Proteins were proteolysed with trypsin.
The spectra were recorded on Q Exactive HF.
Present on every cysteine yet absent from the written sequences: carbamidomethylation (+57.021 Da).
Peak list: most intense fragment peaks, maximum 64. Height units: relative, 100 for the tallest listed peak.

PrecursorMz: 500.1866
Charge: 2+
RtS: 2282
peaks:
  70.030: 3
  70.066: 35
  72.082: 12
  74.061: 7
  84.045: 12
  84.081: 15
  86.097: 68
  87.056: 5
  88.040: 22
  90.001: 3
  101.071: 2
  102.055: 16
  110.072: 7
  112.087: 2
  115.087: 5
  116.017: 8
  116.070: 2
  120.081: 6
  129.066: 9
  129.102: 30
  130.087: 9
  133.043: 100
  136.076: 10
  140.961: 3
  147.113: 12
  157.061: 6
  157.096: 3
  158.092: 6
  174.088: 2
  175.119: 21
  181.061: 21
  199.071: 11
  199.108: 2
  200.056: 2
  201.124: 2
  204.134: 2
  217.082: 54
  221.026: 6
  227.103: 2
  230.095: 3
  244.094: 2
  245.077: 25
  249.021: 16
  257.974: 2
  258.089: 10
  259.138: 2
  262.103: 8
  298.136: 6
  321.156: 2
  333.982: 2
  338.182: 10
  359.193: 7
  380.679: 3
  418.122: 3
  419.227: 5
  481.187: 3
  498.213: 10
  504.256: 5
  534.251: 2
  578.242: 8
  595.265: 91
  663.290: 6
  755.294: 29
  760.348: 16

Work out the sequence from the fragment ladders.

Given a precursor m/z of 500.1866 and a charge of 2+, the neutral mass equals 998.359 Da.

The y series is read from the C-terminus and starts from water plus a proton (19.018):
y1 175.119: +156.101 = R
y2 338.182: +163.063 = Y
y3 498.213: +160.031 = C(+57.02)
y4 595.265: +97.052 = P
y5 755.294: +160.029 = C(+57.02)
End of the y ladder to MH+: 244.07 = tentatively D + E, or M(+15.99) + P, order unknown

From these steps alone: (244.07 Da)CPCYR.

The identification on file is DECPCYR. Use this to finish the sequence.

The gap of 244.07 is DE, calculated 244.070.
Peptide mass: 998.359 Da (calculated).

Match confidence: 0.99
Marked peaks:
immonium C(cam)	133.043
y4	595.265
a2	217.082
immonium P	70.066
y5	755.294
b2	245.077
a1	88.040
y1	175.119
immonium E	102.055
immonium E-H2O	84.045
y3	498.213
internal-CP	258.089
immonium Y	136.076
y2	338.182
y4-NH3	578.242
y4^2	298.136
y1-NH3	158.092
internal-CP-CO	230.095
internal-CPC	418.122
y3-NH3	481.187
immonium R-NH3	112.087
y2-NH3	321.156